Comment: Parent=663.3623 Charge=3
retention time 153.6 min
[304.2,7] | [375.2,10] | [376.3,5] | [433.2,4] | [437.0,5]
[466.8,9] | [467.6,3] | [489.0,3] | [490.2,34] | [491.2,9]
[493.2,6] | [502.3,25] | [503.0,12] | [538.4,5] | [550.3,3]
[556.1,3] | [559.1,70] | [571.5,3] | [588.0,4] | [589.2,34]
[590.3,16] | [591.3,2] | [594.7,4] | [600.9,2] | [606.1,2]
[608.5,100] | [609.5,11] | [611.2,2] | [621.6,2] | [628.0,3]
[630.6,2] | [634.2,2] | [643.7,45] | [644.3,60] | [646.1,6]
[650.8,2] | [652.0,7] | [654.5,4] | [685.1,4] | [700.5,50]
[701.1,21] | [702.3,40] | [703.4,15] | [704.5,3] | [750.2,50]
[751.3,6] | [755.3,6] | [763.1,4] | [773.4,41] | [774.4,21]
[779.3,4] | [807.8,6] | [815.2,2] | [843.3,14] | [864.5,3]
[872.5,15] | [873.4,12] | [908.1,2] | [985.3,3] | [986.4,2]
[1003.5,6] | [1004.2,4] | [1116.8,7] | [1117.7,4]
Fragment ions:
y2 304.2
y3 375.2
y4 490.2
y5 589.2
y6 702.3
y7 773.4
y8 872.5
y8^2+ 437.0
b6^2+ 466.8
b7 1003.5
b7^2+ 502.3
b8^2+ 559.1
b9^2+ 608.5
b10^2+ 644.3
b11^2+ 700.5
b12^2+ 750.2
b14^2+ 843.3
y7 13C 774.4
Call: [+229.1629]-M[+15.9949]NVLNDALVAIVN[+0.9840]AER (prob. 0.98)
Chemical formula: C82[13C]4H147N22[15N]O28S
Error: +2.0 ppm
Cleavages seen: 9 of 15
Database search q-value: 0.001
Protein: 40S ribosomal protein S15a (PAPYR_7489, A0ABQ8UJZ8)
Position in protein: 4-19
Taxon: Paratrimastix pyriformis
Neutral mass: 1987.065 Da
Order taken from the database: M1-D6, E15-R16

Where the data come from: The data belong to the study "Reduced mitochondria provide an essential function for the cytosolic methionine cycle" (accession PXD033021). Organism: Paratrimastix pyriformis. Recorded for this sample: material: cells; tmt channels: differential centrifugation subcellular fractions (LOPIT). Proteolysis was carried out with trypsin. Spectra were recorded on Orbitrap Fusion using CID fragmentation. Low-resolution MS/MS; allow 0.5 m/z on fragment masses.